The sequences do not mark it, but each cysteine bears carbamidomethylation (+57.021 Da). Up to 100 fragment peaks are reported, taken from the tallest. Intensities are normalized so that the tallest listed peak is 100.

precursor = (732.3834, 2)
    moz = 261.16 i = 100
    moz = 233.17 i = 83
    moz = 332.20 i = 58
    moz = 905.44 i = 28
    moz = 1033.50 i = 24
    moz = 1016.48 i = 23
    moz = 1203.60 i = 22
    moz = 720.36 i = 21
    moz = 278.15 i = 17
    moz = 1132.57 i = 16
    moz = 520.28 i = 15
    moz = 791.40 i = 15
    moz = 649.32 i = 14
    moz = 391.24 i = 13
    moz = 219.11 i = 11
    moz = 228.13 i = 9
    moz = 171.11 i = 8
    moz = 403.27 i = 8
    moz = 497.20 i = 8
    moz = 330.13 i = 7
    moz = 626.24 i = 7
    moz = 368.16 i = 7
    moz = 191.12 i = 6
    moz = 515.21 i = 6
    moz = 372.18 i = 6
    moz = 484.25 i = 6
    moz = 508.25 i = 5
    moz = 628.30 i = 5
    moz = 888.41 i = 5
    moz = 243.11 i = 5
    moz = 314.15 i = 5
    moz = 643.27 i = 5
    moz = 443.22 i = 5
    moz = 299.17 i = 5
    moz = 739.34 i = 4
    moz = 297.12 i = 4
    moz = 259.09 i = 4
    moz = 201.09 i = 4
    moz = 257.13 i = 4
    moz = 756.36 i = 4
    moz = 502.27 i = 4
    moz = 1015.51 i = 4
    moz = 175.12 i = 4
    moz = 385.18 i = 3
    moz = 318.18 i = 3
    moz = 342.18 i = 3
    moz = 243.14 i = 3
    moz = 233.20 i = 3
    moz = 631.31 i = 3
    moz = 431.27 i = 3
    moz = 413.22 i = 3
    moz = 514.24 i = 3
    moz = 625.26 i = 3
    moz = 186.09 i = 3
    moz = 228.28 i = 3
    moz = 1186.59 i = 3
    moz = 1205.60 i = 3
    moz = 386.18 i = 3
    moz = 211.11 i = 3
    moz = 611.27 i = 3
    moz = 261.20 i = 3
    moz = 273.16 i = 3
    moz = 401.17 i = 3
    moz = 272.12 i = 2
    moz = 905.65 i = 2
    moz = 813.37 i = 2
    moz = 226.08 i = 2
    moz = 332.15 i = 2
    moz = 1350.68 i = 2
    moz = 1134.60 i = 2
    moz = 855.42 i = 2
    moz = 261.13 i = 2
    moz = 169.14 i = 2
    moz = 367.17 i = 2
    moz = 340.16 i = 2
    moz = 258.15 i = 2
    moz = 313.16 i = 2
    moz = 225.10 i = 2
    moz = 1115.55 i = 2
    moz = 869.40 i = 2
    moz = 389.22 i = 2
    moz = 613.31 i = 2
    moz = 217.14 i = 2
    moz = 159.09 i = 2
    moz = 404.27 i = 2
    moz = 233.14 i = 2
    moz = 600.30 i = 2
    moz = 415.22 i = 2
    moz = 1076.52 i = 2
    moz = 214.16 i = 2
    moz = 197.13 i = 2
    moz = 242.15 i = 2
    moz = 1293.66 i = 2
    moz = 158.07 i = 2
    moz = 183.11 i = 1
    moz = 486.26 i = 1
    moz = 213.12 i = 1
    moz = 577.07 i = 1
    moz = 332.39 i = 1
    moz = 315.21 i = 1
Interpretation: LFAVQNAAEELMK 0.99
Theoretical neutral mass: 1462.7490 Da
Intensity explained: 79%
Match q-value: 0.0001
Measured neutral mass: 1462.752 Da
Annotation:
internal AV	171.11
internal NA	186.09
internal FA-28	191.12
internal AE	201.09
internal FA	219.11
internal VQ	228.13
a(2)	233.17
internal QN	243.11
internal EL	243.14
internal NAA	257.13
internal EE	259.09
b(2)	261.16
internal AAE	272.12
y(2)	278.15
internal AVQ	299.17
internal QNA	314.15
internal FAV	318.18
internal AEE	330.13
b(3)	332.20
internal VQN	342.18
internal EEL	372.18
internal QNAA	385.18
y(3)	391.24
internal AAEE	401.17
a(4)	403.27
internal AVQN	413.22
b(4)	431.27
internal AEEL	443.22
y(4)-18	502.27
y(9)-18^2	508.25
y(4)	520.28
y(5)-18	631.31
y(5)	649.32
y(6)	720.36
y(7)	791.40
y(8)-17	888.41
y(8)	905.44
y(9)-17	1016.48
y(9)	1033.50
y(10)-17	1115.55
y(10)	1132.57
y(11)	1203.60
y(12)	1350.68

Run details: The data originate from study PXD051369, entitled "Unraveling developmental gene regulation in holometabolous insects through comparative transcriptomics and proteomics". The sample was prepared from Bombyx mori. Proteins were cut into peptides with trypsin. MS instrument: Orbitrap Exploris 480 | fragmentation: HCD.